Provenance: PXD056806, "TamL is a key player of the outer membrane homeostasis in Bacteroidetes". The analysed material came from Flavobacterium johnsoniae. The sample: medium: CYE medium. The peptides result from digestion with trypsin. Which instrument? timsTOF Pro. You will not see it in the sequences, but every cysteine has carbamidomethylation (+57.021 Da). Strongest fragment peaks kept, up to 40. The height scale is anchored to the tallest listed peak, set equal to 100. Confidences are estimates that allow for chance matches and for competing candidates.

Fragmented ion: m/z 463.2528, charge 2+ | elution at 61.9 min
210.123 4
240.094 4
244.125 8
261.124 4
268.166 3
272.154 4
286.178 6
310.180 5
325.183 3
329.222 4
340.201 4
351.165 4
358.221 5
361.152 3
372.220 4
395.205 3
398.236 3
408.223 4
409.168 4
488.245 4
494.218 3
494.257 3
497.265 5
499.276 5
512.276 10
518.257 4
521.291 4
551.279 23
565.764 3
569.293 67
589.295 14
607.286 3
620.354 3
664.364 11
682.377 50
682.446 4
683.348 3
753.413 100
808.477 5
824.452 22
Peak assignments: 244.13 b3+, 310.18 y2+, 494.26 y4-H2O+, 497.27 b6-H2O+, 512.28 y4+, 551.28 y5-H2O+, 569.29 y5+, 664.36 y6-H2O+, 682.38 y6+, 753.41 y7+, 824.45 y8+
Peptide call: TAALGTTYK
ID confidence: secure
Mods: none; Theoretical neutral mass: 924.4916 Da; Share of listed intensity explained: 71%; From protein: Outer membrane protein beta-barrel domain-containing protein (Fjoh_1311, A5FKD0); Position in protein: 206-214; Neutral mass: 924.491 Da; Termini: one end was not made by the enzyme